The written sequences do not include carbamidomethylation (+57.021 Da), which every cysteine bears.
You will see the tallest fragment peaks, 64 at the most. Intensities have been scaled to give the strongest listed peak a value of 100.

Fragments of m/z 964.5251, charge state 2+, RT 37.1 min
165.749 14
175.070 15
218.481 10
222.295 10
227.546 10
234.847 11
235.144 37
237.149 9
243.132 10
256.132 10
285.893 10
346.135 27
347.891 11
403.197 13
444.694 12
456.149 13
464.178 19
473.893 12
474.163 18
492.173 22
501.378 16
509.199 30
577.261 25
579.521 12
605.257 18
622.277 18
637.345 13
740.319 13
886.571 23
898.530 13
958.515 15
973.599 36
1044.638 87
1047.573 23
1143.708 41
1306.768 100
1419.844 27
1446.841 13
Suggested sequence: SSGNYIYVASGTGGLKIIK
Est. probability: 0.99
Other candidates: none close
Chemical formula: C87H142N22O27 | Mass error: -3.0 ppm | Share of listed intensity explained: 56% | Protein's organism: Flavobacterium johnsoniae | Neutral mass: 1927.036 Da | Residues the ladder does not order: G3-N4, G11-L15, K16-K19
Peak identities: b2 = 175.070, b4 = 346.135, b5-NH3 = 492.173, y4 = 501.378, b5 = 509.199, b6-NH3 = 605.257, b6 = 622.277, y9 = 886.571, y10 = 973.599, y11 = 1044.638, y12 = 1143.708, y13 = 1306.768, y14 = 1419.844

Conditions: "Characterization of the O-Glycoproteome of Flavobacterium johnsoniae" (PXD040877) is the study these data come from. Sample: Flavobacterium johnsoniae UW101. Sample conditions: strain: UW101; extract: SDS-PAGE gel bands, trypsin digest. Digestion of the proteins employed trypsin. The data come from Orbitrap Fusion Lumos.